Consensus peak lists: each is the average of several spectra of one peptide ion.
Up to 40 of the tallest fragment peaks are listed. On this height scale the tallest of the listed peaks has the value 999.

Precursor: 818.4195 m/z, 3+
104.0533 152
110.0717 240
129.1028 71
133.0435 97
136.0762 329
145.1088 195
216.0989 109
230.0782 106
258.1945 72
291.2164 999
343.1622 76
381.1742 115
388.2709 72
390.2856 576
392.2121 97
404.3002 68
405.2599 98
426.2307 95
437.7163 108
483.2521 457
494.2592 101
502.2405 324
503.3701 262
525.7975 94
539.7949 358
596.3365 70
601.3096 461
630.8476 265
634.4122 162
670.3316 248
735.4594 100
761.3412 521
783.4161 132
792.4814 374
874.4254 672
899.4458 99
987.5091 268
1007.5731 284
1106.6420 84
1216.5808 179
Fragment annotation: 104.0533 is immonium M, 133.0435 is immonium C(cam), 145.1088 is intact tag, 216.0989 is internal SQ, 230.0782 is internal GDG, 291.2164 is y_1, 343.1622 is internal NEV, 390.2856 is y_2, 502.2405 is b_3, 503.3701 is y_3, 601.3096 is b_4, 634.4122 is y_4, 735.4594 is y_5, 761.3412 is b_5, 792.4814 is y_6, 874.4254 is b_6, 987.5091 is b_7, 1007.5731 is y_8, 1106.6420 is y_9, 1216.5808 is b_10
Proposed sequence: (itraq4)-NNEVC(cam)LIGDGMVSQGTMIVK(itraq4), 99%
Elemental formula: C97[13C]6H177N27[15N]2O33S3; Theoretical neutral mass: 2452.2368 Da; Explained intensity: 65%; Bond coverage: 14 of 19

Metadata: This sample is of Plasmodium falciparum origin. How were the ions fragmented? By HCD.